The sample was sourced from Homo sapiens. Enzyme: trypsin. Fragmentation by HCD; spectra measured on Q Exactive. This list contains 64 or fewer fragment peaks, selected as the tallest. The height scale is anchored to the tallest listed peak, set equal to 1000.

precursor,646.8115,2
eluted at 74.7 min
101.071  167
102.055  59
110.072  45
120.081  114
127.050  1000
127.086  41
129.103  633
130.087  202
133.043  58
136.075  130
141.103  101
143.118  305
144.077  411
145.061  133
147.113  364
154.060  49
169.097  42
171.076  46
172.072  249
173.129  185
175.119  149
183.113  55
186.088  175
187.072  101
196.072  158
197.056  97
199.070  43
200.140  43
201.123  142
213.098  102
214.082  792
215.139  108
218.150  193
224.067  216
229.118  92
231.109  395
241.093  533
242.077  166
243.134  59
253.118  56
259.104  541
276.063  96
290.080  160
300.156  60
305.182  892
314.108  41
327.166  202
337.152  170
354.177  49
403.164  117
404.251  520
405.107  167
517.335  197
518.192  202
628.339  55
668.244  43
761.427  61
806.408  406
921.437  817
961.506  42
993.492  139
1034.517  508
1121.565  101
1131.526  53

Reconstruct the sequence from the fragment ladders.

The precursor has m/z 646.8115 and charge 2+, which gives a neutral mass of 1291.608 Da.

From the C-terminus, the y series, with water plus one proton (19.018) as its origin:
y1 147.113: +128.095 = K
y2 218.150: +71.037 = A
y3 305.182: +87.032 = S
y4 404.251: +99.069 = V
y5 517.335: +113.084 = L/I
y7 806.408: +289.073 = possibly C(+57.02) + E
y8 921.437: +115.029 = D
y9 1034.517: +113.080 = L/I
Last y -> MH+ (whole peptide): 258.10 = perhaps E + E

b ladder, read from the N-terminal end, beginning with a proton (1.007):
b1 172.072: +171.065 = N with the terminal +57.02
b2 259.104: +87.032 = S

The steps fix [Carbamidomethyl]-NSLD(289.073 Da)LVSAK, where a mass stands for residues that they leave open. Any L could be I.

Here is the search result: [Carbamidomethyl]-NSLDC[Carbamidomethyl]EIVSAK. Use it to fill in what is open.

289.073: C[Carbamidomethyl]E, 289.073 by calculation
The whole peptide comes to 1291.608 Da, against 1291.608 measured.

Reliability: 0.85
Peak labels:
y3	305.18
y8	921.44
y1-H2O	129.10
b2	259.10
b2-H2O	241.09
y4	404.25
y9	1034.52
a1	144.08
y7	806.41
a2	231.11
y1	147.11
b1	172.07
y1-NH3	130.09
int(LDC[Carbamidomethyl]E)	518.19
y5	517.34
y2	218.15
int(DC[Carbamidomethyl]E)	405.11
b2-NH3	242.08
int(C[Carbamidomethyl]E)	290.08
y2-NH3	201.12
int(C[Carbamidomethyl]EI)	403.16
int(EI-CO)	215.14
int(DC[Carbamidomethyl])	276.06
int(LD)	229.12
immonium E	102.06
int(EI)	243.13
immonium C(cam)	133.04
b3-H2O	354.18
y2-H2O	200.14